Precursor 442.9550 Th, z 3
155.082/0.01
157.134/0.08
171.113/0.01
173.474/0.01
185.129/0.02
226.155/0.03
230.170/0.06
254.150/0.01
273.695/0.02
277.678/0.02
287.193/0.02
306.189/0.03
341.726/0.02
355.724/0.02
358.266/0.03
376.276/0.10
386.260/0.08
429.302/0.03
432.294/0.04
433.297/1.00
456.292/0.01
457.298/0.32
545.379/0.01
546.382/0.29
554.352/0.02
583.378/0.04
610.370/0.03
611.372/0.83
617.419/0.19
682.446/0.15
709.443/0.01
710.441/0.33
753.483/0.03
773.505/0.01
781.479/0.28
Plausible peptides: {"[TMT6plex]-GVAPGVALGK[TMT6plex]": "99%"}
Elemental formula: C55[13C]8H109N13[15N]2O15
Explained intensity: 94%
Bond coverage: 9 of 9
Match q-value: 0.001
Source protein: Uncharacterized protein (CHLRE_16g691450v5, A0A2K3CSK3)
Protein's organism: Chlamydomonas reinhardtii
Measured neutral mass: 1325.843 Da
Interpreted peaks:
155.082/0.01 <int PG>
157.134/0.08 <int AL-28>
171.113/0.01 <int VA>
173.474/0.01 <unknown>
185.129/0.02 <int AL>
226.155/0.03 <unknown>
230.170/0.06 <whole tag>
254.150/0.01 <int PGV>
273.695/0.02 <y3^2+>
277.678/0.02 <unknown>
287.193/0.02 <b1>
306.189/0.03 <unknown>
341.726/0.02 <unknown>
355.724/0.02 <unknown>
358.266/0.03 <a2>
376.276/0.10 <y1>
386.260/0.08 <b2>
429.302/0.03 <a3>
432.294/0.04 <unknown>
433.297/1.00 <y2>
456.292/0.01 <unknown>
457.298/0.32 <b3>
545.379/0.01 <unknown>
546.382/0.29 <y3>
554.352/0.02 <b4>
583.378/0.04 <a5>
610.370/0.03 <unknown>
611.372/0.83 <b5>
617.419/0.19 <y4>
682.446/0.15 <a6>
709.443/0.01 <unknown>
710.441/0.33 <b6>
753.483/0.03 <a7>
773.505/0.01 <y6>
781.479/0.28 <b7>

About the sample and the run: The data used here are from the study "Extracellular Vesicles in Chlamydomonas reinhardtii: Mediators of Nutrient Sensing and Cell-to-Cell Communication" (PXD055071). Source organism: Chlamydomonas reinhardtii. Conditions of this sample: material: extracellular vesicles from culture medium. The digestion used trypsin. MS instrument: Orbitrap Fusion | fragmentation: HCD.